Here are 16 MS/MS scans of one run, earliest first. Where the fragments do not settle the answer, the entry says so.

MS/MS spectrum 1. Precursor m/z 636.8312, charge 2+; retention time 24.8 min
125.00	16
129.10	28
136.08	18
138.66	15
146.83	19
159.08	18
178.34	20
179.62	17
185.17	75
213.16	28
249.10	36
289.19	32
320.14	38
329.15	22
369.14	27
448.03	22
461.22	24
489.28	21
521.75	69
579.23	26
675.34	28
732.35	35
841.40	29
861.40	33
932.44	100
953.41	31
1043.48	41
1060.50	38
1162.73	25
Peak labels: y9 932.44, a2 185.17, y10-H2O²⁺ 521.75, y10-NH3 1043.48, y10 1060.50, y7 732.35, y8 861.40, y3 289.19, y1-H2O 129.10, y6 675.34, b2 213.16, internal QAE 329.15, y5 489.28
Likeliest peptide: IVQAEGE(cam)AEAAK (0.40) / IVQAE(cam)GEAEAAK (0.25) / IVQAEGEAE(cam)AAK (0.05)
Localization is not certain.

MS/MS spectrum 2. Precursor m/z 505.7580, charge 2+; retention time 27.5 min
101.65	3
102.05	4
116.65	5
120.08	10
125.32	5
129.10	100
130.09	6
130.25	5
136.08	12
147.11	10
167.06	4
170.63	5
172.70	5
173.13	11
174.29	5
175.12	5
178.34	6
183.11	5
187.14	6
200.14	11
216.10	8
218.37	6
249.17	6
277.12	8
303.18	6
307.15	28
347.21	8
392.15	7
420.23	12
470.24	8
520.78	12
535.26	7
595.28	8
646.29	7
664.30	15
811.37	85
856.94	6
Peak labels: y1-H2O 129.10, y6 811.37, y2 307.15, y5 664.30, y3 420.23, b2 200.14, y1 147.11, immonium F 120.08, b3 347.21, y7²⁺ 470.24, internal FE 277.12, internal FEN(deam) 392.15, y4 535.26, y5-H2O 646.29, y1-NH3 130.09, b2-NH3 183.11, immonium E 102.05
Likeliest peptide: AKFEN(deam)LC(cam)K (0.99)
PTMs: deamidation on N5 and carbamidomethylation on C7 | Precursor error: +11.1 ppm

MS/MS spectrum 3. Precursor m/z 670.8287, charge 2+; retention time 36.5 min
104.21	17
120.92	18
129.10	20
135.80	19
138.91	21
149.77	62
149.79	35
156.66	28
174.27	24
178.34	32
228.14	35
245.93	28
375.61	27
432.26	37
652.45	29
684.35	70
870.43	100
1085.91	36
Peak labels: y7 870.43, y6 684.35, y4 432.26, b2 228.14
Likeliest peptide: INNEWHDAVSR (0.85)
PTMs: none | Precursor error: +11.9 ppm | Taxon: Homo sapiens

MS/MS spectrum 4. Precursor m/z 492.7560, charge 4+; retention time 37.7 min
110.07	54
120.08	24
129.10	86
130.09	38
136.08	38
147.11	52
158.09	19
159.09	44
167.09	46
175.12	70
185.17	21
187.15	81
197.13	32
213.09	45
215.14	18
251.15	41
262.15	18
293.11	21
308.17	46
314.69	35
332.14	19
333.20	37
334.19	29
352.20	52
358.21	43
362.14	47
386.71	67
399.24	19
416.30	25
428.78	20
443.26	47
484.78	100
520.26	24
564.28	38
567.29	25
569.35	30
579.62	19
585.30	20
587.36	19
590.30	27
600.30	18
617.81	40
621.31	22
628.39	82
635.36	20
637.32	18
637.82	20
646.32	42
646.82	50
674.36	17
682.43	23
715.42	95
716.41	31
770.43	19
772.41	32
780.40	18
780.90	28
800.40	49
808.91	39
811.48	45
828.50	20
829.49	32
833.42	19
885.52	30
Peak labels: y1-H2O 129.10, a2 187.15, immonium H 110.07, y1 147.11, b3 352.20, y10²⁺ isotope 646.82, y13-NH3²⁺ 800.40, immonium W 159.09, y10²⁺ 646.32, y9²⁺ 617.81, y13²⁺ 808.91, y1-NH3 130.09, b5 564.28, y2 333.20, b2-H2O 197.13, b3-H2O 334.19, y4 590.30, y8²⁺ 567.29, y14³⁺ 585.30, y10-H2O²⁺ isotope 637.82, y6 833.42, y10-H2O²⁺ 637.32, b2 215.14
Likeliest peptide: TLHPDLGTDK(cam)DKEQWK (0.35) / TLHPDLGTD(cam)KDKEQWK (0.35)
Localization is not certain.

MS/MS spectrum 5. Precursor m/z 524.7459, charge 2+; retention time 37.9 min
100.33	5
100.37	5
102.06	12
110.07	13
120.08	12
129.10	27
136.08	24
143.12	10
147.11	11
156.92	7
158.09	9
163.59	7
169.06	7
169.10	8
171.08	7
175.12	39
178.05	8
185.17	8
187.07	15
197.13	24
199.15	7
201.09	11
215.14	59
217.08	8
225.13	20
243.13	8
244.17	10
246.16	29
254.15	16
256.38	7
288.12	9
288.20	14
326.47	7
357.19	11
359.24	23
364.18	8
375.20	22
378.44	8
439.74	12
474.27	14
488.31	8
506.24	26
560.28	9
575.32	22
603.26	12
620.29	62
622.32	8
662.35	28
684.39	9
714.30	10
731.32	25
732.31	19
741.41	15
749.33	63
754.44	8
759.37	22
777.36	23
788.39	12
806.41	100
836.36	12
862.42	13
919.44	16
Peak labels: y6 749.33, y5 620.29, y1 175.12, y2 246.16, y4 506.24, y6-H2O 731.32, y3 375.20, y6-NH3 732.31, y8 919.44, b2 187.07, y7 862.42, a1 102.06, y5-NH3 603.26, y3-H2O 357.19, y1-NH3 158.09, b2-H2O 169.06
Likeliest peptide: EGLQ(deam)NMEAR (0.99)
PTMs: deamidation on Q4 | Precursor error: +11.2 ppm | Taxon: Homo sapiens

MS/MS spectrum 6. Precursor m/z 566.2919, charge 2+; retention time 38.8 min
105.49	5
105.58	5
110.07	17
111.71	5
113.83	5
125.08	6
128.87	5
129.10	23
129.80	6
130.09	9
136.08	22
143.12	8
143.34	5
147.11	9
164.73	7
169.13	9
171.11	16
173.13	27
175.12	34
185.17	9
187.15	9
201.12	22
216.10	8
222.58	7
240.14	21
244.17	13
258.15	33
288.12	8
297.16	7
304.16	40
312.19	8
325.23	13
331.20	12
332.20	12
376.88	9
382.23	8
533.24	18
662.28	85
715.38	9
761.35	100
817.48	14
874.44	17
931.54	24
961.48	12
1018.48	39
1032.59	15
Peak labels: y6 761.35, y5 662.28, y2 304.16, y9 1018.48, y1 175.12, b3 258.15, internal SL-CO 173.13, internal SL 201.12, b3-H2O 240.14, y4 533.24, y7 874.44, b2 171.11, y8 961.48, a2 143.12
Likeliest peptide: LGSLVENN(deam)ER (0.95)
PTMs: deamidation on N8 | Precursor error: +11.0 ppm

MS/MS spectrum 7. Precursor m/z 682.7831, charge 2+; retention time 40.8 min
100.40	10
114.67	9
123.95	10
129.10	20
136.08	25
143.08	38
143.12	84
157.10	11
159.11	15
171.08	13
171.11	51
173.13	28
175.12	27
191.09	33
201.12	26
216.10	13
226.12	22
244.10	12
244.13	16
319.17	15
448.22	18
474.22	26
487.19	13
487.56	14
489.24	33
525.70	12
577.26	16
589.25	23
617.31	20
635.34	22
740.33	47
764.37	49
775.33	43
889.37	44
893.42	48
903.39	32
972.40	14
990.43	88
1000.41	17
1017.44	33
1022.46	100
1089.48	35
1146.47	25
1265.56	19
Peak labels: y6 740.33, a2 191.09, y8 1017.44, y7 903.39, y1 175.12, immonium Y 136.08, y9 1146.47, y4 448.22, y8-NH3 1000.41, y5 577.26, y3 319.17
Likeliest peptide: SMENYYQ(deam)ESGR (0.99)
PTMs: deamidation on Q7 | Precursor error: +12.2 ppm | Taxon: Homo sapiens

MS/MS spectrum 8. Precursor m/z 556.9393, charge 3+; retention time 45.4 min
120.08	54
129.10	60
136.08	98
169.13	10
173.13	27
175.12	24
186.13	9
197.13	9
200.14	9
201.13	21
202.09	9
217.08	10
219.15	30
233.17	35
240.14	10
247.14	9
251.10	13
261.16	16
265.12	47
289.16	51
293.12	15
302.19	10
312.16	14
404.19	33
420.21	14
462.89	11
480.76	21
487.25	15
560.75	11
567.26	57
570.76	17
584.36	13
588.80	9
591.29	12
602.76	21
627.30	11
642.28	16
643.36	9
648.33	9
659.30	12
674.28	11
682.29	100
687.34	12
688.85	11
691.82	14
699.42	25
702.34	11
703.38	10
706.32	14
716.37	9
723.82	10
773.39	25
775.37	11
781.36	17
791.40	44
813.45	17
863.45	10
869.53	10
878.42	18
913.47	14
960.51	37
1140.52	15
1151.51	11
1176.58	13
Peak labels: y6 682.29, immonium Y 136.08, y5 567.26, immonium F 120.08, y3 289.16, b7 791.40, a2 233.17, y4 404.19, b7-H2O 773.39, y1 175.12, y8 878.42, y7 781.36, b2 261.16, internal PVD 312.16, b6-NH3 687.34, y11 1151.51, internal ES 217.08, internal PV-CO 169.13, internal KG 186.13, internal PV 197.13
Likeliest peptide: IFQ(deam)KGESPVDYDGGR (0.95)
PTMs: deamidation on Q3 | Precursor error: +10.1 ppm | Taxon: Homo sapiens

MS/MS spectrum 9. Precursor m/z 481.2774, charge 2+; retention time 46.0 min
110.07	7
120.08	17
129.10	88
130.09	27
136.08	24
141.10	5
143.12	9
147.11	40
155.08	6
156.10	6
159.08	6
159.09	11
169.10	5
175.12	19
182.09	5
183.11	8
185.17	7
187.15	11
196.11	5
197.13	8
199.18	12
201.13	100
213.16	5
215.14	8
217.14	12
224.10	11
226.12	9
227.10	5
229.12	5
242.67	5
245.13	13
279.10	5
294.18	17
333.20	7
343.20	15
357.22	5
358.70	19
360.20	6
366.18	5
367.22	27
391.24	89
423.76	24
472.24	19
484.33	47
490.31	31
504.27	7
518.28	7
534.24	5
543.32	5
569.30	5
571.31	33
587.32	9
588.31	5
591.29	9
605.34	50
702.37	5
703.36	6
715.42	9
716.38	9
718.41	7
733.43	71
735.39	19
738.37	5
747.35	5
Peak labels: a2 201.13, y3 391.24, y1-H2O 129.10, y6 733.43, y5 605.34, y1 147.11, b5 571.31, y4 490.31, y1-NH3 130.09, y6²⁺ 367.22, y7²⁺ 423.76, b4 472.24, y6-NH3²⁺ 358.70, y2 294.18, immonium F 120.08, internal PF 245.13, internal PF-CO 217.14, internal VP 197.13, b2 229.12, b3 357.22, a5 543.32, y5-NH3 588.31
Likeliest peptide: DIKN(deam)VPFK (0.99)
PTMs: deamidation on N4 | Precursor error: +12.7 ppm | Taxon: Homo sapiens

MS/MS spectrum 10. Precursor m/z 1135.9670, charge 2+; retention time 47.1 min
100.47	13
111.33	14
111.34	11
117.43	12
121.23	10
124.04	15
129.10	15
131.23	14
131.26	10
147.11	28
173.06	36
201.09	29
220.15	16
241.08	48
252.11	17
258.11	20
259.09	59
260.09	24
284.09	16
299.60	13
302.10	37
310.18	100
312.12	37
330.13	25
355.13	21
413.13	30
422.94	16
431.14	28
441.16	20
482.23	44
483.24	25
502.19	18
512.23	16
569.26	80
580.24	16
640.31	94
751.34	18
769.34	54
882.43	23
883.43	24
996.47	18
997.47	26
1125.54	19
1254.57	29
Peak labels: y2 310.18, y6 640.31, y5 569.26, internal EE 259.09, y7 769.34, internal EE-H2O 241.08, y4 482.23, b3 302.10, internal EEA-H2O 312.12, b2 173.06, b4-H2O 413.13, internal EA 201.09, y11 1254.57, y1 147.11, b4 431.14, internal EEA 330.13, y8 isotope 883.43, internal SGD 260.09, y8 882.43, internal EQ 258.11, y7-H2O 751.34, y9 996.47, b5 502.19, b3-H2O 284.09, y1-H2O 129.10
Likeliest peptide: GDEEAEEEQEENLEASGDYK (0.99)
PTMs: none | Precursor error: +9.3 ppm | Taxon: Homo sapiens

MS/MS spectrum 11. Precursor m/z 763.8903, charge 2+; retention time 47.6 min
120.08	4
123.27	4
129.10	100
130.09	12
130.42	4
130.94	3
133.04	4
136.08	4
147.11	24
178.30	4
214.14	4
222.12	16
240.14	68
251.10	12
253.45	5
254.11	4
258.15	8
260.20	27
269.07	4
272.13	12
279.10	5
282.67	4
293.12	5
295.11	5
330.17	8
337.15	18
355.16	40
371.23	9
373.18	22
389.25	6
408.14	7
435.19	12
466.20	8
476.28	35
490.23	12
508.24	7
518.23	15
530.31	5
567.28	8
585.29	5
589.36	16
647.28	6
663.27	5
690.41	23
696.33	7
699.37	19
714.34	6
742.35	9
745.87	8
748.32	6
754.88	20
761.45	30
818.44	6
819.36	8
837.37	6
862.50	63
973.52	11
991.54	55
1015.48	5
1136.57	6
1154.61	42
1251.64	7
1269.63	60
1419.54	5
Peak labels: y1-H2O 129.10, b2-H2O 240.14, y8 862.50, y11 1269.63, y9 991.54, y10 1154.61, b3-H2O 355.16, y4 476.28, y7 761.45, y2 260.20, y1 147.11, y6 690.41, b3 373.18, prec-H2O²⁺ 754.88, y12²⁺ 699.37, y5 589.36, b4-H2O 518.23, internal DY-CO 251.10, y1-NH3 130.09, y9-H2O 973.52, y3-H2O 371.23, b2 258.15, internal LSE 330.17, b7-H2O 819.36, y11-H2O 1251.64, internal DYE 408.14, b6-H2O 748.32, b5-H2O 647.28, y3 389.25, b7 837.37, internal YE 293.12, internal DY 279.10, immonium Y 136.08
Likeliest peptide: Q(deam)KDYETATLSEIK (0.99)
PTMs: deamidation on Q1 | Precursor error: +9.7 ppm | Taxon: Homo sapiens

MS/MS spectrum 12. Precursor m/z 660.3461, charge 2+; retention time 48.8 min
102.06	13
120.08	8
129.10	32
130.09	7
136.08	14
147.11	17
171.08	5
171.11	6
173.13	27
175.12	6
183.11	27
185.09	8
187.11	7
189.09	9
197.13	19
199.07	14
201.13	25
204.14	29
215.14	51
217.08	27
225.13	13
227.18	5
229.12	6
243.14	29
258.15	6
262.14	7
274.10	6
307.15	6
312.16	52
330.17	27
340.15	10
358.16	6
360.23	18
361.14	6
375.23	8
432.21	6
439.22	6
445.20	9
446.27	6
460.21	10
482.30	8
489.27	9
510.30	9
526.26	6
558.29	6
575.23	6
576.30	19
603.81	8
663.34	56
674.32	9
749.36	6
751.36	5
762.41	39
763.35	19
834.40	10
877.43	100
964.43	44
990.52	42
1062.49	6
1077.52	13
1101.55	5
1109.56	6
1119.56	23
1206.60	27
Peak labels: y8 877.43, y6 663.34, b3-H2O 312.16, internal EI-CO 215.14, y9 990.52, y7 762.41, y1-H2O 129.10, internal EI 243.14, b2-H2O 183.11, b3 330.17, y11 1206.60, a2 173.13, internal SE 217.08, b2 201.13, y10 1119.56, y5 576.30, y1 147.11, internal SE-H2O 199.07, immonium E 102.06, internal EI-H2O 225.13, internal VSSE(cam) 460.21, internal EID-H2O 340.15, internal SE-CO 189.09, y4 489.27, internal SEID 445.20, internal VS 187.11, y1-NH3 130.09, internal SSE(cam) 361.14, internal SE(cam) 274.10, internal ID 229.12, y8²⁺ 439.22, b5 558.29, internal EID 358.16, y10-H2O 1101.55
Likeliest peptide: LSEIDVSSE(cam)GVK (0.20) / LSEIDVSSEGVK(cam) (0.10)
Localization is not certain.

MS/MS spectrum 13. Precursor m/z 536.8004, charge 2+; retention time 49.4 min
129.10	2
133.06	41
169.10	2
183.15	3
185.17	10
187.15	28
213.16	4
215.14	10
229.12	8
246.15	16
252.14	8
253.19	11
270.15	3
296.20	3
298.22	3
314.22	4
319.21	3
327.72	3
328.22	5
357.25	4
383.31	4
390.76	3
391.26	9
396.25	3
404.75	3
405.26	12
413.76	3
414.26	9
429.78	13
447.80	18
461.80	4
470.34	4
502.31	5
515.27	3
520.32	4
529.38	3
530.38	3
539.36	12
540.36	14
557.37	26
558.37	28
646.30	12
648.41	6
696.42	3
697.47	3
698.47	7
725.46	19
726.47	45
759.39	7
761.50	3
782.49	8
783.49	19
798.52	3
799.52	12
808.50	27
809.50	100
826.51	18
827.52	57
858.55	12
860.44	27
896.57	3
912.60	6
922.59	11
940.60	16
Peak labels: y7 860.44, y5 646.30, a2 185.17, y6 759.39, b2 213.16, y4 515.27, b3-H2O 296.20
Likeliest peptide: VITIMQ(deam)NPR (0.50) / VITIMQN(deam)PR (0.10)
Localization is not certain.

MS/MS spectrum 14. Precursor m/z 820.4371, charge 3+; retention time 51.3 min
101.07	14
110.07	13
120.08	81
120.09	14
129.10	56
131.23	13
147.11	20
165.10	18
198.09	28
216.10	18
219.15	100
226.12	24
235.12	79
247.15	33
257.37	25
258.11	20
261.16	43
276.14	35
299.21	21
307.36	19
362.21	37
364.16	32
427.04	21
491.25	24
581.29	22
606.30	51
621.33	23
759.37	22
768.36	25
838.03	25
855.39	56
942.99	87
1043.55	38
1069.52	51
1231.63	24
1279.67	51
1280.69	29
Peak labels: a2 219.15, y16²⁺ 942.99, immonium F 120.08, internal PH 235.12, y7 855.39, y1-H2O 129.10, internal PHENK 606.30, y9 1069.52, y11 1279.67, y2 261.16, y3 362.21, internal FQ 276.14, b2 247.15, internal PHE 364.16, internal QS-H2O 198.09, y6 768.36, y4 491.25, y1 147.11, internal QS 216.10, immonium Q 101.07, immonium H 110.07
Likeliest peptide: VFQSLPHENKPLTLSNYQ(deam)TNK (0.85)
PTMs: deamidation on Q18 | Precursor error: +16.3 ppm | Taxon: Homo sapiens

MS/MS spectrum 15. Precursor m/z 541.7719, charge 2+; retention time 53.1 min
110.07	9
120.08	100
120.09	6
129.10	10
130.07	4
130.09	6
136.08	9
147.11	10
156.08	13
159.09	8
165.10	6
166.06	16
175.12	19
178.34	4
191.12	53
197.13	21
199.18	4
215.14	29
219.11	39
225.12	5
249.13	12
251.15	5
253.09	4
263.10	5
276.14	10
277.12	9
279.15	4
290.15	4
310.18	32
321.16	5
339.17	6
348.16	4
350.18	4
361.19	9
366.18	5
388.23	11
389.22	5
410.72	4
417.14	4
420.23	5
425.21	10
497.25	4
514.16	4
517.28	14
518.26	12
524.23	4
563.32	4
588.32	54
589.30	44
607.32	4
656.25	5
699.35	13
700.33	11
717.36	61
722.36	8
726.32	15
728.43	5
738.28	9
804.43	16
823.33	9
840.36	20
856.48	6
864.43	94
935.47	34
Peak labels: immonium F 120.08, y7 864.43, y6 717.36, a2 191.12, y5 589.30, b2 219.11, y8 935.47, y1 175.12, y6-H2O 699.35, y4 518.26, y6-NH3 700.33, internal FQ 276.14, b3 366.18, y3 389.22, y2 290.15, y6-H2O²⁺ 350.18
Likeliest peptide: FAFQAEVN(deam)R (0.80) / FAFQ(deam)AEVNR (0.15)
Localization is not certain.
Taxon: Homo sapiens

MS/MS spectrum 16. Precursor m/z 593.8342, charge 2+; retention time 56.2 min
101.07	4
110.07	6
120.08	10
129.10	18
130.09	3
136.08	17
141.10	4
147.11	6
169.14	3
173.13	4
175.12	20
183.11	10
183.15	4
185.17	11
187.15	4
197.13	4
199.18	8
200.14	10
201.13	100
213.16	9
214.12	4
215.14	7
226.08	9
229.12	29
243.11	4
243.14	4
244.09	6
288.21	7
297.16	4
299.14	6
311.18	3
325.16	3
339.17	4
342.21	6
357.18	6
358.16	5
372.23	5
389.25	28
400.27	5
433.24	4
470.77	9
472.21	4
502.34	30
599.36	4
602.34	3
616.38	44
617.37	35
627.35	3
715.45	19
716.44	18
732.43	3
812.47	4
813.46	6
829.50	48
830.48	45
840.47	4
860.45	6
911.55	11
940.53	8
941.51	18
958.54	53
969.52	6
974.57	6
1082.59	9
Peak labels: a2 201.13, y8 958.54, y7 830.48, y5 616.38, y4 502.34, b2 229.12, y3 389.25, y1 175.12, y6 715.45, y8-NH3 941.51, y8-H2O²⁺ 470.77, y8-H2O 940.53, y2 288.21, internal IT 215.14, b3 357.18, internal QN(deam) 244.09, y7-NH3 813.46, y3-NH3 372.23, y5-NH3 599.36, immonium Q 101.07, internal IT-CO 187.15, internal IT-H2O 197.13, b3-H2O 339.17, b4 472.21, y7-H2O 812.47, internal VN 214.12
Likeliest peptide: DLQN(deam)VNITLR (0.80) / DLQ(deam)NVNITLR (0.05)
Localization is not certain.
Taxon: Homo sapiens

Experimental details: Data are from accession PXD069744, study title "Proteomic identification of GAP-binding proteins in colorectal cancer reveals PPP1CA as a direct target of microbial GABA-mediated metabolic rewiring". Organism of origin: Homo sapiens. The study looks for proteins that bind glyceraldehyde-3-phosphate (GAP) in colorectal cancer cells, as part of work linking microbial GABA, TPI1-generated GAP and YAP signalling in obesity-associated colorectal cancer. RKO cell lysates were incubated with GAP or DMSO vehicle in a drug affinity responsive target stability (DARTS) experiment, with three replicates each, and analysed by label-free proteomics. Sample details: strain: RKO; material: cell lysate; health: colorectal cancer; treatment: vehicle (DMSO). Proteolysis: trypsin. The spectra come from Orbitrap Fusion Lumos, and fragmentation was by HCD.